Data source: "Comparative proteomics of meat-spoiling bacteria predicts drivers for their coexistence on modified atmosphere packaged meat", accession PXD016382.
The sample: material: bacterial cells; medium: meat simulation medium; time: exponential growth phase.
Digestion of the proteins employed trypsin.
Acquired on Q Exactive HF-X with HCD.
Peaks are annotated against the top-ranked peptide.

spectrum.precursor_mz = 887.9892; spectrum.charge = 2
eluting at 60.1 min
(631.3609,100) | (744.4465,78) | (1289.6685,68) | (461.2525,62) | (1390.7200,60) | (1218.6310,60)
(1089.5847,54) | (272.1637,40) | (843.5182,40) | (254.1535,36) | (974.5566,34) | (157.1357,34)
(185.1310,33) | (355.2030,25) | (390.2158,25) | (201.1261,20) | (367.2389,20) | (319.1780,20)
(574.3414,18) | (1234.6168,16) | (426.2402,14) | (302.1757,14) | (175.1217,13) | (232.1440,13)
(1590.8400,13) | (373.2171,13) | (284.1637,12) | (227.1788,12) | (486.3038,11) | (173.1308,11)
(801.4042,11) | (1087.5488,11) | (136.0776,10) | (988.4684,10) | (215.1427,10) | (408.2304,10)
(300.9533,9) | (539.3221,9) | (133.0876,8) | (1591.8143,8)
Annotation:
175.1217  y1 +R
232.1440  y2 +G
319.1780  y3 +S
390.2158  y4 +A
461.2525  y5 +A
574.3414  y6 +I
631.3609  y7 +G
744.4465  y8 +I
843.5182  y9 +V
974.5566  y10 +M
1089.5847  y11 +D
1218.6310  y12 +E
1289.6685  y13 +A
1390.7200  y14 +T
1590.8400  y16 +SL
185.1310  b2 +AI
272.1637  b3 +S
486.3038  b5 +LT
801.4042  b8 +AED
254.1535  b3-H2O
367.2389  b4-H2O
539.3221  b6-H2O
157.1357  a2
173.1308  int(IS-CO)
201.1261  int(IS)
215.1427  int(LT)
284.1637  int(SLT-H2O)
302.1757  int(SLT)
Match: AISLTAEDMVIGIAASGR (almost certain, 99%)
Monoisotopic mass: 1773.9295 Da
Precursor error: +19.3 ppm
Matched intensity: 86%
Backbone bonds with an ion: 16 of 17
Precursor neutral mass: 1773.964 Da